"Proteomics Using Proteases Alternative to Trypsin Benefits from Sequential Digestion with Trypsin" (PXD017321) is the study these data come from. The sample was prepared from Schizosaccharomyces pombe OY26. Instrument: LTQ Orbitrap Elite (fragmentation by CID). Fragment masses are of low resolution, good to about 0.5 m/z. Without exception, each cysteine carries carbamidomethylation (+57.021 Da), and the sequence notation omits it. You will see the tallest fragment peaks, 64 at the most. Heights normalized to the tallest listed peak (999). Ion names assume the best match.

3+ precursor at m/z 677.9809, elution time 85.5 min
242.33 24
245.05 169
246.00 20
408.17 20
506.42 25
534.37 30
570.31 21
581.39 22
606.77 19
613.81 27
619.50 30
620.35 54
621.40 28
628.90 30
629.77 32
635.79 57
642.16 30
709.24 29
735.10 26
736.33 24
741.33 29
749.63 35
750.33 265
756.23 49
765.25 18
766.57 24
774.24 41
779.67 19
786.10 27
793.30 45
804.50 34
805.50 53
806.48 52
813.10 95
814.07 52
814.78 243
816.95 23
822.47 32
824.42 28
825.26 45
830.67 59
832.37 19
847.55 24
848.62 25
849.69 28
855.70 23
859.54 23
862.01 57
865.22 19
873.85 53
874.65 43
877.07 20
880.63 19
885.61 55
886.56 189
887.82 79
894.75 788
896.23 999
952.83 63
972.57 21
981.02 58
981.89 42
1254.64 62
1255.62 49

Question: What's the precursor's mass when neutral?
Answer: 2030.921 Da [(m/z − 1.00728) × 3].

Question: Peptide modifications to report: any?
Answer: Modifications to report: none.

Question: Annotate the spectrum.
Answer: 245.05 -> y2 +PE, 408.17 -> y3 +Y, 750.33 -> y11^2+, 814.78 -> y12^2+ +E, 896.23 -> y13^2+ +Y, 981.02 -> y15^2+ +GI, 242.33 -> b3 +AGI, 534.37 -> b5 +YE, 813.10 -> b13^2+, 894.75 -> b14^2+ +Y

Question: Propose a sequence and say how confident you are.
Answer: AGIYEPWRDKYMNYPE (0.99)

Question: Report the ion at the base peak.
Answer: Peak m/z 896.23 -> y13^2+: the last 13 residues (YEPWRDKYMNYPE), charge 2+.

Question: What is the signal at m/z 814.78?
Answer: Peak m/z 814.78 -> y12^2+: the last 12 residues (EPWRDKYMNYPE), charge 2+.